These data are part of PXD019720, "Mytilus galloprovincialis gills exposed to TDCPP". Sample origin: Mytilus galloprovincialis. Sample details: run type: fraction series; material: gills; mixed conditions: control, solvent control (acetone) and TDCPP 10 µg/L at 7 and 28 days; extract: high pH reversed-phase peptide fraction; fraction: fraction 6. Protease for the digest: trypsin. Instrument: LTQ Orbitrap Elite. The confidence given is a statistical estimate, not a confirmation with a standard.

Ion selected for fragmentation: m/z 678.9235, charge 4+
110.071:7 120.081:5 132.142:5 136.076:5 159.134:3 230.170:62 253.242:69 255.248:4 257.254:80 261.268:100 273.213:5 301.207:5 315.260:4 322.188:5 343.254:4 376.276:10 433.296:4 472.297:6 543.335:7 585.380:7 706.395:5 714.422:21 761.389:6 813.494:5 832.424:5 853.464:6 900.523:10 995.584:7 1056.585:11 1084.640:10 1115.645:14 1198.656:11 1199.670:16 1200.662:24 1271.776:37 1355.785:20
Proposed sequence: (+229.16)-LEIEVSLAK(+229.16)PPTENK(+229.16)K(+229.16)
P(correct): 99%
Modifications: a TMT 6/10/11-plex tag on the N-terminus, a TMT 6/10/11-plex tag on K9, a TMT 6/10/11-plex tag on K15 and a TMT 6/10/11-plex tag on K16
Formula: C112[13C]16H218N24[15N]4O34
Calculated mass: 2711.6608 Da
Precursor mass error: +1.5 ppm
Share of listed intensity explained: 29%
Bonds covered: 9 of 15
Protein match: Heterogeneous nuclear ribonucleoprotein R (MGAL_10B033442, A0A8B6EPK5)
Marked peaks: 376.276 y1 +K(+229.16); 1271.776 y7; 343.254 b1 +(+229.16)-L; 472.297 b2 +E; 585.380 b3 +I; 714.422 b4 +E; 813.494 b5 +V; 900.523 b6 +S; 1084.640 b8 +LA; 315.260 a1; 230.170 whole tag